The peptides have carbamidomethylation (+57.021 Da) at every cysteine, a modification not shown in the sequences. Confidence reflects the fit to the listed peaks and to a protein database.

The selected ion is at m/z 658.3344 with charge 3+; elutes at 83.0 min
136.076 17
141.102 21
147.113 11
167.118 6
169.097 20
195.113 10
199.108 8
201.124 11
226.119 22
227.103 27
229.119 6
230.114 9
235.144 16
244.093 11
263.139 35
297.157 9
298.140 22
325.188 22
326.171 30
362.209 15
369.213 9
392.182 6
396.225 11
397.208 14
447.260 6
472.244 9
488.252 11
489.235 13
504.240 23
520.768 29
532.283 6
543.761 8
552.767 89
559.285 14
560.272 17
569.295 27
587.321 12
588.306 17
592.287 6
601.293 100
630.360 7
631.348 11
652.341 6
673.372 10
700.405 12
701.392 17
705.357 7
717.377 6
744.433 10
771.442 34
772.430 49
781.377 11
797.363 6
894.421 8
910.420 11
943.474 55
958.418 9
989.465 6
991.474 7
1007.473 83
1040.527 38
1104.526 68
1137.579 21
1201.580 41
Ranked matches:
#1 APQ[+0.9840]VYVLPPPEEEM[+15.9949]TKK | 95%
Formula: C89H141N19O29S | Monoisotopic mass: 1971.9863 Da | Precursor error: -2.5 ppm
Fragment ions:
136.076 17 imm Y
141.102 21 a2
147.113 11 y1
167.118 6 PP-CO internal
169.097 20 b2
195.113 10 PP internal
199.108 8 PQ[+0.9840]-CO internal
201.124 11 Q[+0.9840]V-CO internal
226.119 22 ?
227.103 27 PQ[+0.9840] internal
229.119 6 Q[+0.9840]V internal
230.114 9 ?
235.144 16 VY-CO internal
244.093 11 ?
263.139 35 VY internal
297.157 9 ?
298.140 22 b3
325.188 22 ?
326.171 30 PQ[+0.9840]V internal
362.209 15 VYV internal
369.213 9 a4
392.182 6 Q[+0.9840]VY internal
396.225 11 ?
397.208 14 b4
447.260 6 ?
472.244 9 y8-CH4SO²⁺
488.252 11 ?
489.235 13 PQ[+0.9840]VY internal
504.240 23 y8²⁺
520.768 29 y9-CH4SO²⁺
532.283 6 ?
543.761 8 y9-H2O²⁺
552.767 89 y9²⁺
559.285 14 ?
560.272 17 b5
569.295 27 y10-CH4SO²⁺
587.321 12 ?
588.306 17 PQ[+0.9840]VYV internal
592.287 6 y10-H2O²⁺
601.293 100 y10²⁺
630.360 7 ?
631.348 11 ?
652.341 6 y5
673.372 10 ?
700.405 12 ?
701.392 17 PQ[+0.9840]VYVL internal
705.357 7 ?
717.377 6 y6-CH4SO
744.433 10 a7
771.442 34 ?
772.430 49 b7
781.377 11 y6
797.363 6 ?
894.421 8 ?
910.420 11 y7
943.474 55 y8-CH4SO
958.418 9 ?
989.465 6 y8-H2O
991.474 7 ?
1007.473 83 y8
1040.527 38 y9-CH4SO
1104.526 68 y9
1137.579 21 y10-CH4SO
1201.580 41 y10

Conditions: Digest: trypsin. Measured on Q Exactive HF (HCD).